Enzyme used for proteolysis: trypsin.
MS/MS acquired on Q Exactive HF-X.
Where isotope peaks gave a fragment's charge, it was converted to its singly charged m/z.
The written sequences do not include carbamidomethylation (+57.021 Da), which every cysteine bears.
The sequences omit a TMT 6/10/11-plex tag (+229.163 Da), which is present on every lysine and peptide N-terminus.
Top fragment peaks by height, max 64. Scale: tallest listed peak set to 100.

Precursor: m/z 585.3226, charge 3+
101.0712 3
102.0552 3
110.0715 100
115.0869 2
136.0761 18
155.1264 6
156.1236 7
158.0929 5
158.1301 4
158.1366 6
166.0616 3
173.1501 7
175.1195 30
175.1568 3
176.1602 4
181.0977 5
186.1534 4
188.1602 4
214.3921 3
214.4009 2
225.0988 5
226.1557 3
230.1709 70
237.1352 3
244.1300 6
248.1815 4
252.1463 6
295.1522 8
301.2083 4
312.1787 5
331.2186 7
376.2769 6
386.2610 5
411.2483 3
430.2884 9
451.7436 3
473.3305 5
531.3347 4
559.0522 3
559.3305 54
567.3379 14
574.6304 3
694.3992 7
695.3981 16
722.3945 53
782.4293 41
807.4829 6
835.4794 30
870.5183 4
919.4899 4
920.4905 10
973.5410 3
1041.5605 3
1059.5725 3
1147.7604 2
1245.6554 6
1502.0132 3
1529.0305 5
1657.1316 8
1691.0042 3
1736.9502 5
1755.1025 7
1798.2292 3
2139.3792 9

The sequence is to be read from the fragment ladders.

With m/z 585.3226 and charge 3+, the precursor has a neutral mass of 1752.946 Da.

y ladder as read from the C-terminus, with water plus a proton (19.018) as the base:
y1 175.1195: +156.1017 = R
y2 312.1787: +137.0592 = H
y3 411.2483: +99.0696 = V
y? 567.3379: +156.0896 = tentatively R, or G + V, order unknown
y? 695.3981: +128.0602 = Q
y? 782.4293: +87.0312 = S
y? 919.4899: +137.0606 = H
Last y ion to MH+: 834.46 = residues left unassigned

b series, read from the N-terminus, starting from a proton (1.007):
b1 331.2186: +330.2113 = T with the terminal +229.16
b2 430.2884: +99.0698 = V
b3 559.3305: +129.0421 = E
b4 722.3945: +163.0640 = Y
b5 835.4794: +113.0849 = L/I
b7 1059.5725: +224.0931 = tentatively H + S, order unknown

Partial sequence: TVEYLHSQ[gap 156.0896]VHR. Read L as L or I.

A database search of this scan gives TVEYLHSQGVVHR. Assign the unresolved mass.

The gap of 156.0896 is GV, calculated 156.090.
Whole peptide: calculated 1752.947 Da, measured 1752.946.

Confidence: high
Annotation:
  101.0712 immonium Q
  102.0552 immonium E
  110.0715 immonium H
  136.0761 immonium Y
  158.0929 y1-NH3
  175.1195 y1
  225.0988 int HS
  230.1709 whole tag
  237.1352 int VH
  295.1522 y2-NH3
  312.1787 y2
  331.2186 b1
  411.2483 y3
  430.2884 b2
  531.3347 a3
  559.3305 b3
  567.3379 y5
  694.3992 a4
  695.3981 y6
  722.3945 b4
  782.4293 y7
  807.4829 a5
  835.4794 b5
  919.4899 y8
  1041.5605 b7-H2O
  1059.5725 b7